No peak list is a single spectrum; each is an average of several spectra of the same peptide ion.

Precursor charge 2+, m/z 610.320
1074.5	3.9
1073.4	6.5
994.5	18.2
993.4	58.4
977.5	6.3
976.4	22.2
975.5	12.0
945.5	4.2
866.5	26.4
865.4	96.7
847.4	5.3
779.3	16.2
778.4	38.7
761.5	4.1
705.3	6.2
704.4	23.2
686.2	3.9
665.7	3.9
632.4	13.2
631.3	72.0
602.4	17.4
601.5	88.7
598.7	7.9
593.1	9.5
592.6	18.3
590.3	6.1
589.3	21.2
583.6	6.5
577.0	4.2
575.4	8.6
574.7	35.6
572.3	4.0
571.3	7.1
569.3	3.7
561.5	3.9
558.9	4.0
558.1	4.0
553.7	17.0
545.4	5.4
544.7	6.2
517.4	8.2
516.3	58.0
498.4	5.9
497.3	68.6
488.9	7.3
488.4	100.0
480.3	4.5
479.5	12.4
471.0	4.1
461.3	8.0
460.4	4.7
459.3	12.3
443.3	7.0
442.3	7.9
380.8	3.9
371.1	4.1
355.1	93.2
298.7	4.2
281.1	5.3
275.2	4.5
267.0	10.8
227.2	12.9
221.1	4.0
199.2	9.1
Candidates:
* ILQSFDGPSGAK, probability 0.99
PTMs: none; Molecular formula: C54H86N14O18; Calculated monoisotopic mass: 1218.6245 Da; Matched intensity: 80%; Bonds covered: 9 of 11; From protein: Phosphatidylethanolamine N-methyltransferase (cho2, O74787); Residues: 892-903; Species: Schizosaccharomyces pombe; Residues the ladder does not order: P8-S9, G10-A11
Fragment assignments: 199.2 -> a2, 227.2 -> b2, 275.2 -> y3, 355.1 -> b3, 442.3 -> b4, 459.3 -> y5, 460.4 -> y5 M+1, 488.4 -> y10-18^2+, 497.3 -> y10^2+, 516.3 -> y6, 517.4 -> y6 M+1, 553.7 -> y11^2+, 571.3 -> b5-18, 589.3 -> b5, 590.3 -> b5 M+1, 601.5 -> p-18^2+, 631.3 -> y7, 632.4 -> y7 M+1, 704.4 -> b6, 705.3 -> b6 M+1, 778.4 -> y8, 779.3 -> y8 M+1, 847.4 -> y9-18, 865.4 -> y9, 866.5 -> y9 M+1, 945.5 -> b9, 975.5 -> y10-18, 976.4 -> y10-17, 977.5 -> y10-17 M+1, 993.4 -> y10, 994.5 -> y10 M+1, 1073.4 -> b11, 1074.5 -> b11 M+1

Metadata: The biological material was derived from Schizosaccharomyces pombe. Fragmentation = CID. MS2 resolution: low (0.5 m/z tolerance).